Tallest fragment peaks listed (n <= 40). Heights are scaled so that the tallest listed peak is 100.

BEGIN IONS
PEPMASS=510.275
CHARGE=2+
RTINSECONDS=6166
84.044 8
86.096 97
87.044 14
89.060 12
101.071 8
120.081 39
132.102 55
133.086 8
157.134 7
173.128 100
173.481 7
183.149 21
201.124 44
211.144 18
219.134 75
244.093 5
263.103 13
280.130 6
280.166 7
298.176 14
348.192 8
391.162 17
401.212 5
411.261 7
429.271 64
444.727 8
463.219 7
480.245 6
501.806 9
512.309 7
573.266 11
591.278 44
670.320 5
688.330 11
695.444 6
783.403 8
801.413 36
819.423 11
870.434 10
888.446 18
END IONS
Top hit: SLFDQPLSI
Chance of being right: 99%
Mods: none
Monoisotopic mass: 1018.5335 Da
Backbone bonds with an ion: 7 of 8
Source protein: T-cell activation Rho GTPase-activating protein (TAGAP, Q8N103)
Residues: 84-92
Protein's organism: Homo sapiens
Residues the ladder does not order: S1-L2
Peaks accounted for:
- imm Q-NH3, 84.04
- imm L/I, 86.10
- imm Q, 101.07
- imm F, 120.08
- y1, 132.10
- a2, 173.13
- internal PL-CO, 183.15
- b2, 201.12
- internal PL, 211.14
- y2, 219.13
- internal DQ, 244.09
- internal FD, 263.10
- internal PLS-H2O, 280.17
- internal PLS, 298.18
- b3, 348.19
- internal FDQ, 391.16
- y4-H2O, 411.26
- y4, 429.27
- b4, 463.22
- b5-H2O, 573.27
- b5, 591.28
- b6-H2O, 670.32
- b6, 688.33
- b7-H2O, 783.40
- b7, 801.41
- y7, 819.42
- b8-H2O, 870.43
- b8, 888.45

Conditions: The sample under study is from Homo sapiens. Sample conditions: run type: fraction series; strain: SK-N-MC expressing HLA-A*02:01; material: cells; health: Ewing sarcoma; treatment: interferon gamma; dose: 100 IU/mL; time: 24 h; extract: HLA class I peptides (bb7.2 immunoprecipitation); fraction: 1. The peptides were measured without protease digestion. The fragmentation method was HCD, and the measurements were made on Orbitrap Fusion.